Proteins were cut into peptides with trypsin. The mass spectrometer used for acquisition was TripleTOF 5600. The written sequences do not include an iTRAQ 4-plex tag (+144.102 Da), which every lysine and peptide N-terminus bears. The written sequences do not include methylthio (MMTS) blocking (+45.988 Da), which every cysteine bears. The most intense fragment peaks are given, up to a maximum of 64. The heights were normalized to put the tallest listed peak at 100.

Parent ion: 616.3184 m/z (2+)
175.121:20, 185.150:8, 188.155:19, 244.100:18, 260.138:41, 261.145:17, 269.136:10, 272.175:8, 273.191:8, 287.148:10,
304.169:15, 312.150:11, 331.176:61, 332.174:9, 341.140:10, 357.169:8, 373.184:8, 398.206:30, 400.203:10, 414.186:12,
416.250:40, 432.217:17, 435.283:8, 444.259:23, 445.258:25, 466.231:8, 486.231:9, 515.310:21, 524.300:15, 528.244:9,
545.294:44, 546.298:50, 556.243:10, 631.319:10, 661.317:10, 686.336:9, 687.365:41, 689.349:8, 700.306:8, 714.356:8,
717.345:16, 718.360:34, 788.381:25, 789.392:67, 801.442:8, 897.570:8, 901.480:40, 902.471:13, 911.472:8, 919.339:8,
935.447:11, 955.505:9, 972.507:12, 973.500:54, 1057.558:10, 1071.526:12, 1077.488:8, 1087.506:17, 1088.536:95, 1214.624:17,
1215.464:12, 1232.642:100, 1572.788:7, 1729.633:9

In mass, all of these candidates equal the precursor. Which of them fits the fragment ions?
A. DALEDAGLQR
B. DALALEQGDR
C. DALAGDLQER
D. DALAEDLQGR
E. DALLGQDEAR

C (DALAGDLQER).

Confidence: 99%
Peak assignments: 331.18 b2 | 545.29 y4 | 260.14 b1 | 901.48 y8 | 788.38 y7 | 444.26 b3 | 175.12 y1 | 432.22 y3 | 717.35 y6 | 972.51 y9 | 911.47 b8-17